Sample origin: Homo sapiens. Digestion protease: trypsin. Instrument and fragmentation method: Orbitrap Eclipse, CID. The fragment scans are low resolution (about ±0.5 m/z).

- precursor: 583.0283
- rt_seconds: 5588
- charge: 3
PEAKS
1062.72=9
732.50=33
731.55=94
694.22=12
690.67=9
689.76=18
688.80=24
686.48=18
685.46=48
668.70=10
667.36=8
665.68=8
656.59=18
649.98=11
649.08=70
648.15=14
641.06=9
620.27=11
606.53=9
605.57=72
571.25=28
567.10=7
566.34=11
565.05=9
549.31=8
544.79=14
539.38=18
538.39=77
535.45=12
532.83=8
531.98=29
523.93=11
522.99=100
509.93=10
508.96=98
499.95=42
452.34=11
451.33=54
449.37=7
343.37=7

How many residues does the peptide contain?
Residues: 10.

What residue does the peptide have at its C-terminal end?
Lysine, K.

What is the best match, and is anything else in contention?
(+304.21)-LVTIPSFFSK(+304.21)
Assignment confidence: 99%
Close rivals: nothing close

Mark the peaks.
451.33,y1
538.39,y2
685.46,y3
343.37,y3 2+
508.96,y6 2+
665.68,y9 2+
731.55,b4
1062.72,b7
531.98,b7 2+
605.57,b8 2+
649.08,b9 2+
667.36,y3-H2O
656.59,y9-H2O 2+
449.37,b6-H2O 2+
522.99,b7-H2O 2+
452.34,y1 isotope
539.38,y2 isotope
686.48,y3 isotope
732.50,b4 isotope

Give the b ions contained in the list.
b4, b7, b8 and b9.